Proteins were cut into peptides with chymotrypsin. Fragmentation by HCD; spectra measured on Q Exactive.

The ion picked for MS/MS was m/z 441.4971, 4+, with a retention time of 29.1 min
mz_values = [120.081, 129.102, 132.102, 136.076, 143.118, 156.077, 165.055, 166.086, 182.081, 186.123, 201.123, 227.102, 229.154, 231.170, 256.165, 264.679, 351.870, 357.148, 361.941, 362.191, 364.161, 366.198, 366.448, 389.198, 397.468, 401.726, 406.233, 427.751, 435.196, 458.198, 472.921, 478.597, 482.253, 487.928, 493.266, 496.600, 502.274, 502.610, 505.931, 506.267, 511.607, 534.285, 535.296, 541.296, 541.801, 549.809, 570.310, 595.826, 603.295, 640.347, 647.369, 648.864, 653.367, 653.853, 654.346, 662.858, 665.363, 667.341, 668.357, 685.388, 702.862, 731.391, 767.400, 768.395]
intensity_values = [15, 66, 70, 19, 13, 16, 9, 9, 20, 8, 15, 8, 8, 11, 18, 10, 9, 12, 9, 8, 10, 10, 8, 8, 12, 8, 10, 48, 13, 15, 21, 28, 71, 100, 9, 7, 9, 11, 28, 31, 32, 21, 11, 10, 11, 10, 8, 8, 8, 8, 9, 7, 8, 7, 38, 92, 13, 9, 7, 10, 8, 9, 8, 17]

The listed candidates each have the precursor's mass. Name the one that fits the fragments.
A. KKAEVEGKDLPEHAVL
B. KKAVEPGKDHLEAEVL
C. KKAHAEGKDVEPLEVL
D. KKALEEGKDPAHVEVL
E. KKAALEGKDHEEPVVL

The answer is A. Looking at matched b and y ions, we get 12 for A, 5 for B, 6 for C, 5 for D and 5 for E.

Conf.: 0.99
Fragment annotation: 132.10 (y1), 231.17 (y2), 665.36 (y6), 653.85 (y12^2), 129.10 (b2^2), 685.39 (b6), 493.27 (b9^2), 549.81 (b10^2), 662.86 (b12^2), 731.39 (b13^2), 487.93 (b13^3), 511.61 (b14^3), 668.36 (b6-17), 541.30 (b10-17^2), 654.35 (b12-17^2), 186.12 (internal GK), 227.10 (internal PE), 364.16 (internal PEH), 435.20 (internal PEHA), 541.80 (b10-17^2 isotope)